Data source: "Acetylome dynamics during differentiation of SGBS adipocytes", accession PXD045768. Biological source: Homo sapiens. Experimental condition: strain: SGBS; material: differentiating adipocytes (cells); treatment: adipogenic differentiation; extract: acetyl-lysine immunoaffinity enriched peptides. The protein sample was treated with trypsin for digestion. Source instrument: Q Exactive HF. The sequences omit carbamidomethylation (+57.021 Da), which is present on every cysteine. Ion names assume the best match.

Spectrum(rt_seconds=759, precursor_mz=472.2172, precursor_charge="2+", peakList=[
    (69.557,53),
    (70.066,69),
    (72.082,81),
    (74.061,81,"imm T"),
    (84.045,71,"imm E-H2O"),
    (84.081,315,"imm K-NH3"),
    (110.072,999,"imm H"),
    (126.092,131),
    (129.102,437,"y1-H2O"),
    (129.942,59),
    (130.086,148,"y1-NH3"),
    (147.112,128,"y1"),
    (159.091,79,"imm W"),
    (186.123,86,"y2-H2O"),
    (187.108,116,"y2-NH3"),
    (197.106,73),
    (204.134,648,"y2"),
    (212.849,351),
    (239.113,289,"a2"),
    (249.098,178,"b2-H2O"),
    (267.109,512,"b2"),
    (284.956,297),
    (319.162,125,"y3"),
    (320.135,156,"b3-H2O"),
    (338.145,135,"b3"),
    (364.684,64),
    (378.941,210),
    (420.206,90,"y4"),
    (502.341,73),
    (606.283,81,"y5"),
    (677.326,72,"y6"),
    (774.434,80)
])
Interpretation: HEAWTDGK (prob. 0.98)
Mods: none
Formula: C41H58N12O14
Theoretical neutral mass: 942.4195 Da
Matched intensity: 75%
Stretches of unproven order: H1-E2